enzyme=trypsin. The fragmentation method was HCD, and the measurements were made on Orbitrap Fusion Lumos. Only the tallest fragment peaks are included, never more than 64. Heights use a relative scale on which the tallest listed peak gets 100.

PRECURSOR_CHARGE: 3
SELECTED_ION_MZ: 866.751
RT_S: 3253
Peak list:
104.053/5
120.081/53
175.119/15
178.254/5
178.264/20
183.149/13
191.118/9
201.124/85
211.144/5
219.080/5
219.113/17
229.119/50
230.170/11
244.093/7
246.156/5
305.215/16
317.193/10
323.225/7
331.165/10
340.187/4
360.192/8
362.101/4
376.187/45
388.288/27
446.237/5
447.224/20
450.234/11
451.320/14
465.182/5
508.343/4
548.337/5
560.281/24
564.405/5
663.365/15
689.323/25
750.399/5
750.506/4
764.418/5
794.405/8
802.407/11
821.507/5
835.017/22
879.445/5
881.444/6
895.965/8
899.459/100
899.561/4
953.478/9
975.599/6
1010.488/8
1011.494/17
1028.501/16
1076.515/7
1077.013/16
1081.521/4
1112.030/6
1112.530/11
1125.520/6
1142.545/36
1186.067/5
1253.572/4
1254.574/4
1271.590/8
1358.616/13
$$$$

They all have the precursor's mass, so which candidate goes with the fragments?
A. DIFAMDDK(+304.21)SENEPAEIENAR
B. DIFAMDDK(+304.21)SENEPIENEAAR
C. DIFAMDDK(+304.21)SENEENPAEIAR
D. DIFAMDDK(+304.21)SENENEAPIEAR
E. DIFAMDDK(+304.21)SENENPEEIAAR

B, DIFAMDDK(+304.21)SENEPIENEAAR. The b and y ion matches total 16 for A, 21 for B, 15 for C, 16 for D and 16 for E.

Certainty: firm
Explained peaks: y1 at 175.119, y2 at 246.156, y3 at 317.193, y4 at 446.237, y5 at 560.281, y6 at 689.323, y7 at 802.407, y8 at 899.459, y8++ at 450.234, y9 at 1028.501, y10 at 1142.545, y11 at 1271.590, y12 at 1358.616, y13++ at 895.965, y14++ at 953.478, y16++ at 1076.515, y17++ at 1112.030, b2 at 229.119, b3 at 376.187, b4 at 447.224, b16++ at 1077.013, y8-H2O at 881.444, y9-H2O at 1010.488, y10-NH3 at 1125.520, y11-H2O at 1253.572, a2 at 201.124, internal-PI-CO at 183.149, internal-FA-CO at 191.118, internal-PI at 211.144, internal-FA at 219.113, internal-EN at 244.093, internal-EPI at 340.187, internal-MDD at 362.101, internal-FAMD at 465.182, internal-DK(+304.21) at 548.337, internal-DDK(+304.21) at 663.365, internal-DDK(+304.21)S at 750.399, internal-MDDK(+304.21) at 794.405, imm(M) at 104.053, imm(F) at 120.081, cleaved tag at 305.215, y17++ 13C at 1112.530, y11-H2O 13C at 1254.574